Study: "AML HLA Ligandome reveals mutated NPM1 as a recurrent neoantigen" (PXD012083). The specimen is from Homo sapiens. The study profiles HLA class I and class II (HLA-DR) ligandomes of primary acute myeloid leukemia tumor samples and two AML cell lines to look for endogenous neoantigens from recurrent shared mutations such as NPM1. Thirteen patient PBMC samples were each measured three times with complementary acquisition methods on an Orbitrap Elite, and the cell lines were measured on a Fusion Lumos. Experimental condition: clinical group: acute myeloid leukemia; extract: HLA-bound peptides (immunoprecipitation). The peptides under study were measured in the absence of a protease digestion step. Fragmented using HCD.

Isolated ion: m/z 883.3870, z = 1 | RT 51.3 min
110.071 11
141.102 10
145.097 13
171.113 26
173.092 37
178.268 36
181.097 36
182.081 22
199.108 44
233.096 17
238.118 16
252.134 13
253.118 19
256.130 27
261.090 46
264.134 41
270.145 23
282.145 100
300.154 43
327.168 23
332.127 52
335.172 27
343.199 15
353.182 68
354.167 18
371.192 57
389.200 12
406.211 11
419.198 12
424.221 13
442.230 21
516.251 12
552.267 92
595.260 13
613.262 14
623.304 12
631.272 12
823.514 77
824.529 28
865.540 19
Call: MEAPTTAY
Assignment confidence: 99%
Elemental formula: C38H58N8O14S; Monoisotopic mass: 882.3793 Da; Precursor mass error: +0.5 ppm; Explained intensity: 45%; Cleavages seen: 5 of 7; Protein match: Hematopoietic lineage cell-specific protein (HCLS1, P14317); Residues: 215-222; Residues whose order the peaks leave open: M1-E2, P4-T5
Peak labels: y1 182.081, y2 253.118, y3 354.167, y5 552.267, y6 623.304, b2 261.090, b3 332.127, b6 631.272, b6-H2O 613.262, a2 233.096, internal-APT-H2O 252.134, internal-APT 270.145, internal-PTT-H2O 282.145, internal-PTT 300.154, internal-APTT 371.192